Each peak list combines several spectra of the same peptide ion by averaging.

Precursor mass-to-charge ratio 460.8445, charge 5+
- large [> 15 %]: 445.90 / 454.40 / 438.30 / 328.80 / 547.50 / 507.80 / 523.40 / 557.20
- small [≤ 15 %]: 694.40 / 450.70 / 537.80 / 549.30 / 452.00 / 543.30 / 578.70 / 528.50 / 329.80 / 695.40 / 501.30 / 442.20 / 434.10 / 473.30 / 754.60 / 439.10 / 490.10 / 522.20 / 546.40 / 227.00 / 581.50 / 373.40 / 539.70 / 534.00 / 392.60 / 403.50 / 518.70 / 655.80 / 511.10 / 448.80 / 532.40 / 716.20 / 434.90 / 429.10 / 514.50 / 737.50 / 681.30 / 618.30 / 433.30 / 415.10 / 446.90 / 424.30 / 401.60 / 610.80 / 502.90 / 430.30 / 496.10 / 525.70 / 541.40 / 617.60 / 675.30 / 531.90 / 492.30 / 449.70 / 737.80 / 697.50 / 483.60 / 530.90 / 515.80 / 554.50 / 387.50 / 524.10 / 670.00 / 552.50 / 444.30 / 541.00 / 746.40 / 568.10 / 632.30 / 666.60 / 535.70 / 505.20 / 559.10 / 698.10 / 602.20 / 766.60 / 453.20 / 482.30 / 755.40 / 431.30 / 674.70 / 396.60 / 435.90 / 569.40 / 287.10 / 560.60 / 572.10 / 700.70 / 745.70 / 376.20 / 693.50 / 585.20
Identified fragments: y3 +LLK (373.40) | y5^2+ +PW (328.80) | y7^2+ +NH (454.40) | y12^3+ (507.80) | b14^3+ (549.30) | y9-NH3^2+ or y9-H2O^2+ (537.80)
Proposed peptides:
1) NPSLRPDYHELANHPWLLK [95%]
PTMs: none
Monoisotopic mass: 2299.1862 Da
Intensity explained: 22%
Cleavages seen: 4 of 18
Protein match: Protein kinase wis1 (wis1, P33886)
Location: 563-581
Taxon: Schizosaccharomyces pombe

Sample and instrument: Source species: Schizosaccharomyces pombe. Note that fragmentation was by CID. Expect fragment mass errors of up to 0.5 m/z.